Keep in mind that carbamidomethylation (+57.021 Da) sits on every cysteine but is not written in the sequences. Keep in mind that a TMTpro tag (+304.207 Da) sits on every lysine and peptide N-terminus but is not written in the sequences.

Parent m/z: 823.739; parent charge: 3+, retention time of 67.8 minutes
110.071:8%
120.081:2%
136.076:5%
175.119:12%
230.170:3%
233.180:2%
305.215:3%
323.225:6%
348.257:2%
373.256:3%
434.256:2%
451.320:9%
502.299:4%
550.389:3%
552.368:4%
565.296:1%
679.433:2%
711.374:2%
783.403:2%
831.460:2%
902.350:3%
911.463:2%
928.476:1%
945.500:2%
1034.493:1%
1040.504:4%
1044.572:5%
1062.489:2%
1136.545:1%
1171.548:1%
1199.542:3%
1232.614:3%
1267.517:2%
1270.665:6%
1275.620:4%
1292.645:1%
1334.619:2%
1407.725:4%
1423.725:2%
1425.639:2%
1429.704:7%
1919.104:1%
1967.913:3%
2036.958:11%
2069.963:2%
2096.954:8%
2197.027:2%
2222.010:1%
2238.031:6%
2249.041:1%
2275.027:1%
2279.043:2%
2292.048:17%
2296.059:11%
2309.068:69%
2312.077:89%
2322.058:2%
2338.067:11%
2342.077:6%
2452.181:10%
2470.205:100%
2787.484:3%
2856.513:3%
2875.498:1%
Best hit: EMFAQEHPEVNSLEEVVR and a sodium ion in place of a proton (+21.982 Da), position not fixed by the fragments [about even, 40%]; none of these [about even, 60%]
Marked peaks:
175.119 y1
373.256 y3
502.299 y4
831.460 y7
945.500 y8
1044.572 y9
1270.665 y11
1407.725 y12
434.256 b1
565.296 b2
783.403 b4
911.463 b5
1062.489 b6
1199.542 b7
1425.639 b9
1967.913 b14
2096.954 b15
928.476 y8-17
1034.493 a6
1171.548 a7
110.071 immonium H
120.081 immonium F
305.215 cleaved tag

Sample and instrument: This one is from Rattus norvegicus. Sample details: material: hippocampus; time: aged (70 weeks old at start); tmt mix: ethanol gavage and water gavage rats; fraction: 13. Digest: trypsin. Instrument for these spectra: Q Exactive HF.